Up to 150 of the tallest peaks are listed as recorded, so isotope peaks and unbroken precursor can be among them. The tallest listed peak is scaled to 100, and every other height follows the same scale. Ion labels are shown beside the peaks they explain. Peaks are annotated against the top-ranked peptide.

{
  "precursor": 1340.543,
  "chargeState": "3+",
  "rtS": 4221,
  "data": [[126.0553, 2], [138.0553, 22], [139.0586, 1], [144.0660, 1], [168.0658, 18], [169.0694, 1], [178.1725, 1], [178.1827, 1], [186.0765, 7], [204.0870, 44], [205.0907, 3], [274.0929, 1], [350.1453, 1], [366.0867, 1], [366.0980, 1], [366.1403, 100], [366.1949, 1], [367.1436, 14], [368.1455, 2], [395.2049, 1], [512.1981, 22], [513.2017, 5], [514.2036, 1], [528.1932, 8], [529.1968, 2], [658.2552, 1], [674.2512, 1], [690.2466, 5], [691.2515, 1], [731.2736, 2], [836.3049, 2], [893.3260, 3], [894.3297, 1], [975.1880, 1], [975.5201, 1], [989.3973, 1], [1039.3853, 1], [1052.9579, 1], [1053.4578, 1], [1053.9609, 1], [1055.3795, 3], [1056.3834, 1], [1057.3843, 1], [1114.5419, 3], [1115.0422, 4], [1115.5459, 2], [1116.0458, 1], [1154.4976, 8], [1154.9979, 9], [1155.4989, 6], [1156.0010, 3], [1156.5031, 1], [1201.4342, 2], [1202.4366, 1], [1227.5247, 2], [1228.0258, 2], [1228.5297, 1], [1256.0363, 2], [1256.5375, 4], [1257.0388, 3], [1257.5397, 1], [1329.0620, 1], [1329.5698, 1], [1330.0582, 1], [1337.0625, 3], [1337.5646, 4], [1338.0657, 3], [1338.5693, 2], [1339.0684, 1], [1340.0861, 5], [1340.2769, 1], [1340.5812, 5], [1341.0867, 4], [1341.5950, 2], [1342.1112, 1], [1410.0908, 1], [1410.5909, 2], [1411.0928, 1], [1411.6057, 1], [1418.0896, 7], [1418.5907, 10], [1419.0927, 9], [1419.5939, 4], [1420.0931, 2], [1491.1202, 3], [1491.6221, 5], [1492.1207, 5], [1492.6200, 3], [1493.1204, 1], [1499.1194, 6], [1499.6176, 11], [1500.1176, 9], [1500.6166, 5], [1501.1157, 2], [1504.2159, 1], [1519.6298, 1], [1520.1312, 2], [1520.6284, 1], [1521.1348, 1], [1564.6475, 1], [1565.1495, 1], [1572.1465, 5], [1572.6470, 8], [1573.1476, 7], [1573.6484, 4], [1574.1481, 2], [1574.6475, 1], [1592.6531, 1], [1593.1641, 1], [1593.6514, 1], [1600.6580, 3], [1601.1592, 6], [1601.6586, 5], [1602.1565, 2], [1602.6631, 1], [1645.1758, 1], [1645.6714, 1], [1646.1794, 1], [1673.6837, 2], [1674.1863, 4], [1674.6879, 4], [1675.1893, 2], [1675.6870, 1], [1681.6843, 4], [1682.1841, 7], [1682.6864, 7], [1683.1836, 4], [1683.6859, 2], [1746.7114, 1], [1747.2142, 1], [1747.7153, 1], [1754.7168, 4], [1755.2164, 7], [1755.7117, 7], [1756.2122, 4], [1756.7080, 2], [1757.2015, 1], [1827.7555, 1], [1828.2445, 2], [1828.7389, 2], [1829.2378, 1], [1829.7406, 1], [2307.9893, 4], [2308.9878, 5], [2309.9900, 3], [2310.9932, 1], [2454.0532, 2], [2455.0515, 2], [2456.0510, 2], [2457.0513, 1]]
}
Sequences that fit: not identified
Neutral mass: 4018.607 Da

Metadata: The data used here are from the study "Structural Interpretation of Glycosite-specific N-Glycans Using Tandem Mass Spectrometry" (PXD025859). The sample: organism: Mus musculus; material: brain; treatment: hexosaminidase. Peptides were produced with trypsin as the protease. Instrument = Orbitrap Fusion Lumos; fragmentation = HCD.